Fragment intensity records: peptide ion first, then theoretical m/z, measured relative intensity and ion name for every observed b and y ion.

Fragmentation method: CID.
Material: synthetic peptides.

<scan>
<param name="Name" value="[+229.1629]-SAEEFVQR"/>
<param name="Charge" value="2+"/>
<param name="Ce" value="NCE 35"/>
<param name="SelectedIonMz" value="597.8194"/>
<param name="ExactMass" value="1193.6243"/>
<ms2>
  <ion mz="175.119" intensity="0.22" annotation="y1"/>
  <ion mz="303.178" intensity="0.09" annotation="y2"/>
  <ion mz="317.202" intensity="0.23" annotation="b1"/>
  <ion mz="388.239" intensity="0.19" annotation="b2"/>
  <ion mz="402.246" intensity="0.06" annotation="y3"/>
  <ion mz="404.203" intensity="0.01" annotation="y6++"/>
  <ion mz="517.282" intensity="0.71" annotation="b3"/>
  <ion mz="549.314" intensity="0.86" annotation="y4"/>
  <ion mz="646.325" intensity="1.00" annotation="b4"/>
  <ion mz="678.357" intensity="0.43" annotation="y5"/>
  <ion mz="793.393" intensity="0.70" annotation="b5"/>
  <ion mz="807.400" intensity="0.09" annotation="y6"/>
  <ion mz="878.437" intensity="0.11" annotation="y7"/>
  <ion mz="892.461" intensity="0.44" annotation="b6"/>
  <ion mz="1020.520" intensity="0.22" annotation="b7"/>
</ms2>
</scan>

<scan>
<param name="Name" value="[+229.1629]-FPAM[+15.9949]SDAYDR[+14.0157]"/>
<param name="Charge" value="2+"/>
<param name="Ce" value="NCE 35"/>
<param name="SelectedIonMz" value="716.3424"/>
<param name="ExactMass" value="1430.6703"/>
<ms2>
  <ion mz="377.239" intensity="0.79" annotation="b1"/>
  <ion mz="467.225" intensity="0.01" annotation="y3"/>
  <ion mz="474.291" intensity="0.02" annotation="b2"/>
  <ion mz="528.227" intensity="0.07" annotation="y9++"/>
  <ion mz="538.262" intensity="1.00" annotation="y4"/>
  <ion mz="545.328" intensity="0.07" annotation="b3"/>
  <ion mz="653.289" intensity="0.04" annotation="y5"/>
  <ion mz="692.364" intensity="0.06" annotation="b4"/>
  <ion mz="740.321" intensity="0.05" annotation="y6"/>
  <ion mz="779.396" intensity="0.02" annotation="b5"/>
  <ion mz="887.356" intensity="0.03" annotation="y7"/>
  <ion mz="894.423" intensity="0.63" annotation="b6"/>
  <ion mz="958.393" intensity="0.02" annotation="y8"/>
  <ion mz="965.460" intensity="0.07" annotation="b7"/>
  <ion mz="1055.446" intensity="0.92" annotation="y9"/>
  <ion mz="1128.523" intensity="0.06" annotation="b8"/>
  <ion mz="1243.550" intensity="0.42" annotation="b9"/>
</ms2>
</scan>

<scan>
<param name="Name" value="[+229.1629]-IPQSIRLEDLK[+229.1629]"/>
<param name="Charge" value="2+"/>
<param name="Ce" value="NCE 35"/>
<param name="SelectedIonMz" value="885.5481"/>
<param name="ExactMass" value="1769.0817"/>
<ms2>
  <ion mz="343.254" intensity="0.21" annotation="b1"/>
  <ion mz="376.276" intensity="0.09" annotation="y1"/>
  <ion mz="489.360" intensity="0.79" annotation="y2"/>
  <ion mz="568.366" intensity="0.02" annotation="b3"/>
  <ion mz="583.858" intensity="0.03" annotation="b8++"/>
  <ion mz="601.869" intensity="0.02" annotation="y8++"/>
  <ion mz="604.387" intensity="0.10" annotation="y3"/>
  <ion mz="641.372" intensity="0.28" annotation="b9++"/>
  <ion mz="655.398" intensity="0.02" annotation="b4"/>
  <ion mz="697.914" intensity="0.02" annotation="b10++"/>
  <ion mz="714.425" intensity="0.38" annotation="y10++"/>
  <ion mz="733.429" intensity="0.02" annotation="y4"/>
  <ion mz="768.482" intensity="0.02" annotation="b5"/>
  <ion mz="846.513" intensity="0.07" annotation="y5"/>
  <ion mz="924.583" intensity="0.03" annotation="b6"/>
  <ion mz="1002.615" intensity="0.03" annotation="y6"/>
  <ion mz="1037.667" intensity="0.01" annotation="b7"/>
  <ion mz="1115.699" intensity="0.02" annotation="y7"/>
  <ion mz="1166.709" intensity="0.11" annotation="b8"/>
  <ion mz="1202.731" intensity="0.02" annotation="y8"/>
  <ion mz="1281.736" intensity="1.00" annotation="b9"/>
  <ion mz="1394.820" intensity="0.06" annotation="b10"/>
  <ion mz="1427.842" intensity="0.64" annotation="y10"/>
</ms2>
</scan>

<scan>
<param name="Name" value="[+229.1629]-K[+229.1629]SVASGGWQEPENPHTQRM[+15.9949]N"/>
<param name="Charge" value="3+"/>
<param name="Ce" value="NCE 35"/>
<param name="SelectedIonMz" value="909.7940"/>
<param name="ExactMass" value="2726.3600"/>
<ms2>
  <ion mz="387.268" intensity="0.03" annotation="b3++"/>
  <ion mz="401.685" intensity="0.03" annotation="y6++"/>
  <ion mz="422.786" intensity="0.01" annotation="b4++"/>
  <ion mz="450.211" intensity="0.01" annotation="y7++"/>
  <ion mz="466.302" intensity="0.03" annotation="b5++"/>
  <ion mz="494.813" intensity="0.03" annotation="b6++"/>
  <ion mz="507.233" intensity="0.01" annotation="y8++"/>
  <ion mz="523.324" intensity="0.06" annotation="b7++"/>
  <ion mz="564.256" intensity="0.03" annotation="y4"/>
  <ion mz="587.428" intensity="0.04" annotation="b1"/>
  <ion mz="616.364" intensity="0.12" annotation="b8++"/>
  <ion mz="620.280" intensity="0.14" annotation="y10++"/>
  <ion mz="665.304" intensity="0.09" annotation="y5"/>
  <ion mz="674.460" intensity="0.01" annotation="b2"/>
  <ion mz="680.393" intensity="0.39" annotation="b9++"/>
  <ion mz="744.914" intensity="1.00" annotation="b10++"/>
  <ion mz="748.831" intensity="0.01" annotation="y12++"/>
  <ion mz="773.529" intensity="0.04" annotation="b3"/>
  <ion mz="793.441" intensity="0.04" annotation="b11++"/>
  <ion mz="802.362" intensity="0.04" annotation="y6"/>
  <ion mz="841.871" intensity="0.03" annotation="y13++"/>
  <ion mz="844.566" intensity="0.13" annotation="b4"/>
  <ion mz="857.962" intensity="0.23" annotation="b12++"/>
  <ion mz="870.381" intensity="0.06" annotation="y14++"/>
  <ion mz="899.415" intensity="0.10" annotation="y7"/>
  <ion mz="914.983" intensity="0.13" annotation="b13++"/>
  <ion mz="931.598" intensity="0.03" annotation="b5"/>
  <ion mz="963.510" intensity="0.03" annotation="b14++"/>
  <ion mz="988.619" intensity="0.03" annotation="b6"/>
  <ion mz="1013.458" intensity="0.06" annotation="y8"/>
  <ion mz="1032.039" intensity="0.10" annotation="b15++"/>
  <ion mz="1045.641" intensity="0.06" annotation="b7"/>
  <ion mz="1082.563" intensity="0.09" annotation="b16++"/>
  <ion mz="1146.592" intensity="0.09" annotation="b17++"/>
  <ion mz="1224.643" intensity="0.03" annotation="b18++"/>
  <ion mz="1231.720" intensity="0.07" annotation="b8"/>
  <ion mz="1239.553" intensity="0.20" annotation="y10"/>
  <ion mz="1359.779" intensity="0.06" annotation="b9"/>
  <ion mz="1368.596" intensity="0.04" annotation="y11"/>
  <ion mz="1488.821" intensity="0.16" annotation="b10"/>
  <ion mz="1828.959" intensity="0.01" annotation="b13"/>
</ms2>
</scan>

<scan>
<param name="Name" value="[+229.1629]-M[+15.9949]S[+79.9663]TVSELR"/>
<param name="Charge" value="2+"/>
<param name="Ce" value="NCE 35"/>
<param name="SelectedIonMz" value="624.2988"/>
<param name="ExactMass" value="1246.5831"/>
<ms2>
  <ion mz="175.119" intensity="0.01" annotation="y1"/>
  <ion mz="288.203" intensity="1.00" annotation="y2"/>
  <ion mz="377.206" intensity="0.06" annotation="b1"/>
  <ion mz="417.246" intensity="0.08" annotation="y3"/>
  <ion mz="504.278" intensity="0.36" annotation="y4"/>
  <ion mz="603.346" intensity="0.15" annotation="y5"/>
  <ion mz="704.394" intensity="0.55" annotation="y6"/>
  <ion mz="744.320" intensity="0.15" annotation="b4"/>
  <ion mz="871.392" intensity="0.05" annotation="y7"/>
  <ion mz="960.395" intensity="0.26" annotation="b6"/>
  <ion mz="1073.479" intensity="0.09" annotation="b7"/>
</ms2>
</scan>

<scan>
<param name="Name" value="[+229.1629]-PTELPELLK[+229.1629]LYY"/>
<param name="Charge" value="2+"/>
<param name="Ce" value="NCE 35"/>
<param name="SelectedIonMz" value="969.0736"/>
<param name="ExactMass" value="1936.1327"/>
<ms2>
  <ion mz="428.271" intensity="0.08" annotation="b2"/>
  <ion mz="557.313" intensity="0.69" annotation="b3"/>
  <ion mz="585.852" intensity="0.01" annotation="y7++"/>
  <ion mz="634.379" intensity="0.01" annotation="y8++"/>
  <ion mz="670.397" intensity="0.53" annotation="b4"/>
  <ion mz="740.463" intensity="0.82" annotation="b9++"/>
  <ion mz="767.450" intensity="0.03" annotation="b5"/>
  <ion mz="797.005" intensity="0.79" annotation="b10++"/>
  <ion mz="805.966" intensity="0.02" annotation="y11++"/>
  <ion mz="815.486" intensity="0.20" annotation="y4"/>
  <ion mz="878.537" intensity="0.95" annotation="b11++"/>
  <ion mz="896.493" intensity="0.17" annotation="b6"/>
  <ion mz="928.570" intensity="0.11" annotation="y5"/>
  <ion mz="1009.577" intensity="0.14" annotation="b7"/>
  <ion mz="1041.655" intensity="0.15" annotation="y6"/>
  <ion mz="1122.661" intensity="0.16" annotation="b8"/>
  <ion mz="1170.697" intensity="0.04" annotation="y7"/>
  <ion mz="1267.750" intensity="1.00" annotation="y8"/>
  <ion mz="1380.834" intensity="0.30" annotation="y9"/>
  <ion mz="1509.877" intensity="0.05" annotation="y10"/>
  <ion mz="1610.924" intensity="0.04" annotation="y11"/>
</ms2>
</scan>

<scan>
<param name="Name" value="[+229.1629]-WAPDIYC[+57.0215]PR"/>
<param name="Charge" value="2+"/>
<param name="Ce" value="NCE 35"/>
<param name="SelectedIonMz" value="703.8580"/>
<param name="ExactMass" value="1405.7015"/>
<ms2>
  <ion mz="272.172" intensity="0.09" annotation="y2"/>
  <ion mz="416.250" intensity="0.81" annotation="b1"/>
  <ion mz="432.202" intensity="0.04" annotation="y3"/>
  <ion mz="460.718" intensity="0.04" annotation="y7++"/>
  <ion mz="487.287" intensity="1.00" annotation="b2"/>
  <ion mz="584.339" intensity="0.02" annotation="b3"/>
  <ion mz="595.266" intensity="0.09" annotation="y4"/>
  <ion mz="699.366" intensity="0.02" annotation="b4"/>
  <ion mz="708.350" intensity="0.83" annotation="y5"/>
  <ion mz="812.450" intensity="0.21" annotation="b5"/>
  <ion mz="823.377" intensity="0.06" annotation="y6"/>
  <ion mz="920.429" intensity="0.91" annotation="y7"/>
  <ion mz="975.514" intensity="0.22" annotation="b6"/>
  <ion mz="991.467" intensity="0.63" annotation="y8"/>
  <ion mz="1135.544" intensity="0.17" annotation="b7"/>
  <ion mz="1232.597" intensity="0.04" annotation="b8"/>
</ms2>
</scan>

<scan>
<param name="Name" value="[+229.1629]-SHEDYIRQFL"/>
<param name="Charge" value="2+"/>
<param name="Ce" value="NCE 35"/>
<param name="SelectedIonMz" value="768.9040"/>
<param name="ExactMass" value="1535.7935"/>
<ms2>
  <ion mz="317.202" intensity="0.06" annotation="b1"/>
  <ion mz="431.201" intensity="0.08" annotation="b5++"/>
  <ion mz="454.261" intensity="0.08" annotation="b2"/>
  <ion mz="487.743" intensity="0.03" annotation="b6++"/>
  <ion mz="563.330" intensity="0.07" annotation="y4"/>
  <ion mz="565.793" intensity="0.33" annotation="b7++"/>
  <ion mz="583.304" intensity="0.13" annotation="b3"/>
  <ion mz="610.807" intensity="0.06" annotation="y9++"/>
  <ion mz="629.823" intensity="0.12" annotation="b8++"/>
  <ion mz="676.414" intensity="0.05" annotation="y5"/>
  <ion mz="698.331" intensity="1.00" annotation="b4"/>
  <ion mz="703.357" intensity="0.28" annotation="b9++"/>
  <ion mz="839.477" intensity="0.95" annotation="y6"/>
  <ion mz="861.394" intensity="0.12" annotation="b5"/>
  <ion mz="954.504" intensity="0.19" annotation="y7"/>
  <ion mz="974.478" intensity="0.13" annotation="b6"/>
  <ion mz="1083.547" intensity="0.09" annotation="y8"/>
  <ion mz="1130.579" intensity="0.03" annotation="b7"/>
  <ion mz="1220.606" intensity="0.10" annotation="y9"/>
</ms2>
</scan>

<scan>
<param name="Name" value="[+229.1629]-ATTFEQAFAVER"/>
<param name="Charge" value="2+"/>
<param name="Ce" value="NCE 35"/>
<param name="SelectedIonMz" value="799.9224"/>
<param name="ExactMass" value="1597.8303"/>
<ms2>
  <ion mz="301.207" intensity="0.25" annotation="b1"/>
  <ion mz="304.162" intensity="0.04" annotation="y2"/>
  <ion mz="346.690" intensity="0.04" annotation="y6++"/>
  <ion mz="402.255" intensity="0.16" annotation="b2"/>
  <ion mz="403.230" intensity="0.12" annotation="y3"/>
  <ion mz="474.267" intensity="0.14" annotation="y4"/>
  <ion mz="475.241" intensity="0.10" annotation="y8++"/>
  <ion mz="503.303" intensity="0.25" annotation="b3"/>
  <ion mz="599.299" intensity="0.12" annotation="y10++"/>
  <ion mz="621.336" intensity="0.22" annotation="y5"/>
  <ion mz="649.822" intensity="0.06" annotation="y11++"/>
  <ion mz="650.371" intensity="0.27" annotation="b4"/>
  <ion mz="692.373" intensity="0.18" annotation="y6"/>
  <ion mz="779.414" intensity="1.00" annotation="b5"/>
  <ion mz="820.431" intensity="0.33" annotation="y7"/>
  <ion mz="907.472" intensity="0.22" annotation="b6"/>
  <ion mz="949.474" intensity="0.14" annotation="y8"/>
  <ion mz="978.509" intensity="0.22" annotation="b7"/>
  <ion mz="1096.542" intensity="0.16" annotation="y9"/>
  <ion mz="1125.578" intensity="0.14" annotation="b8"/>
  <ion mz="1196.615" intensity="0.10" annotation="b9"/>
  <ion mz="1197.590" intensity="0.43" annotation="y10"/>
  <ion mz="1295.683" intensity="0.04" annotation="b10"/>
  <ion mz="1298.638" intensity="0.20" annotation="y11"/>
  <ion mz="1424.726" intensity="0.10" annotation="b11"/>
</ms2>
</scan>

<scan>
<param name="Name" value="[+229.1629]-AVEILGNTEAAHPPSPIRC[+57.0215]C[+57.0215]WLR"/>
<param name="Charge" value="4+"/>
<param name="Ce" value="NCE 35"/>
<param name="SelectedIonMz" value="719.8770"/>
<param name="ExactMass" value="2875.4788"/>
<ms2>
  <ion mz="301.207" intensity="0.05" annotation="b1"/>
  <ion mz="397.675" intensity="0.02" annotation="y5++"/>
  <ion mz="400.276" intensity="0.07" annotation="b2"/>
  <ion mz="474.282" intensity="0.05" annotation="y3"/>
  <ion mz="481.245" intensity="0.17" annotation="y11+++"/>
  <ion mz="526.931" intensity="0.19" annotation="y12+++"/>
  <ion mz="529.318" intensity="0.26" annotation="b3"/>
  <ion mz="550.610" intensity="0.02" annotation="y13+++"/>
  <ion mz="574.289" intensity="0.14" annotation="y14+++"/>
  <ion mz="580.794" intensity="0.07" annotation="y8++"/>
  <ion mz="617.303" intensity="0.10" annotation="y15+++"/>
  <ion mz="624.310" intensity="0.10" annotation="y9++"/>
  <ion mz="634.313" intensity="0.07" annotation="y4"/>
  <ion mz="642.402" intensity="0.64" annotation="b4"/>
  <ion mz="650.986" intensity="0.12" annotation="y16+++"/>
  <ion mz="672.837" intensity="0.26" annotation="y10++"/>
  <ion mz="689.000" intensity="0.69" annotation="y17+++"/>
  <ion mz="695.055" intensity="0.24" annotation="b18+++"/>
  <ion mz="708.007" intensity="0.40" annotation="y18+++"/>
  <ion mz="745.702" intensity="0.10" annotation="y19+++"/>
  <ion mz="748.398" intensity="0.02" annotation="b19+++"/>
  <ion mz="755.486" intensity="0.48" annotation="b5"/>
  <ion mz="766.917" intensity="0.07" annotation="b13++"/>
  <ion mz="783.397" intensity="0.05" annotation="y20+++"/>
  <ion mz="789.893" intensity="0.93" annotation="y12++"/>
  <ion mz="794.344" intensity="0.07" annotation="y5"/>
  <ion mz="801.742" intensity="0.05" annotation="b20+++"/>
  <ion mz="812.508" intensity="0.24" annotation="b6"/>
  <ion mz="815.444" intensity="0.02" annotation="b14++"/>
  <ion mz="825.411" intensity="0.60" annotation="y13++"/>
  <ion mz="826.411" intensity="0.21" annotation="y21+++"/>
  <ion mz="858.960" intensity="0.05" annotation="b15++"/>
  <ion mz="859.434" intensity="0.10" annotation="y22+++"/>
  <ion mz="860.930" intensity="1.00" annotation="y14++"/>
  <ion mz="863.768" intensity="0.10" annotation="b21+++"/>
  <ion mz="901.463" intensity="0.14" annotation="b22+++"/>
  <ion mz="907.486" intensity="0.10" annotation="b16++"/>
  <ion mz="925.451" intensity="0.64" annotation="y15++"/>
  <ion mz="926.551" intensity="0.50" annotation="b7"/>
  <ion mz="975.975" intensity="0.33" annotation="y16++"/>
  <ion mz="1027.599" intensity="0.05" annotation="b8"/>
  <ion mz="1032.996" intensity="0.10" annotation="y17++"/>
  <ion mz="1061.507" intensity="0.36" annotation="y18++"/>
  <ion mz="1118.049" intensity="0.05" annotation="y19++"/>
  <ion mz="1156.641" intensity="0.10" annotation="b9"/>
  <ion mz="1227.678" intensity="0.07" annotation="b10"/>
  <ion mz="1298.715" intensity="0.26" annotation="b11"/>
</ms2>
</scan>

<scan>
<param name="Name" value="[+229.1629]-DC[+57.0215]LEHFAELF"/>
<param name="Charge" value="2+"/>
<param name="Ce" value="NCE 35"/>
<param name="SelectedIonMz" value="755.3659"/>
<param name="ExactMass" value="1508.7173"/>
<ms2>
  <ion mz="345.197" intensity="0.01" annotation="b1"/>
  <ion mz="442.710" intensity="0.17" annotation="b5++"/>
  <ion mz="516.245" intensity="0.17" annotation="b6++"/>
  <ion mz="551.763" intensity="0.22" annotation="b7++"/>
  <ion mz="616.284" intensity="1.00" annotation="b8++"/>
  <ion mz="618.312" intensity="0.02" annotation="b3"/>
  <ion mz="672.826" intensity="0.48" annotation="b9++"/>
  <ion mz="884.413" intensity="0.09" annotation="b5"/>
  <ion mz="1031.482" intensity="0.04" annotation="b6"/>
  <ion mz="1102.519" intensity="0.02" annotation="b7"/>
</ms2>
</scan>